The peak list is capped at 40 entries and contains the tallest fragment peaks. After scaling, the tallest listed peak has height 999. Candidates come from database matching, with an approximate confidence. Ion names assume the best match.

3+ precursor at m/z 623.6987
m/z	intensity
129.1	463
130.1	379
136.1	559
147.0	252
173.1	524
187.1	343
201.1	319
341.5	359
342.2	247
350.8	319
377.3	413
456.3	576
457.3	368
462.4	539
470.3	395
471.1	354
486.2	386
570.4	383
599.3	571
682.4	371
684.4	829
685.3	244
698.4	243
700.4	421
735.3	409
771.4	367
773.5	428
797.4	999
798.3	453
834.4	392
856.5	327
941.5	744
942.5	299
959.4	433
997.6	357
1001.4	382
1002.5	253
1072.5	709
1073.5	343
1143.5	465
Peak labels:
147.0	y1 +K
456.3	y4 +PLV
570.4	y5 +N
684.4	y6 +N
797.4	y7 +L
997.6	y9 +SI
187.1	b3++ +RES
486.2	b4 +I
599.3	b5 +L
700.4	b6 +T
350.8	b6++
771.4	b7 +A
959.4	b9 +TS
1072.5	b10 +I
342.2	y3-NH3
682.4	b6-H2O
698.4	b13-H2O++
129.1	a1 or y1-H2O
685.3	y6 iso1
798.3	y7 iso1
1073.5	b10 iso1
Best hit: RESILTATSILNNPLVK
Match confidence: 0.99
Not ruled out: none
Modified residues: none | Chemical formula: C82H145N23O26 | Calculated monoisotopic mass: 1868.0731 Da | Matched intensity: 54% | Backbone bonds with an ion: 12 of 16 | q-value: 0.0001 | Measured neutral mass: 1868.074 Da

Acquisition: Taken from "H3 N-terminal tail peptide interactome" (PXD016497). Biological source: Xenopus laevis. Conditions of this sample: material: egg extract; extract: biotinylated H3.3 N-terminal tail peptide pull-down, streptavidin beads. Protein cleavage by trypsin. The mass spectrometer used was Orbitrap Fusion, with HCD as the fragmentation method. Low-resolution MS/MS; allow 0.5 m/z on fragment masses.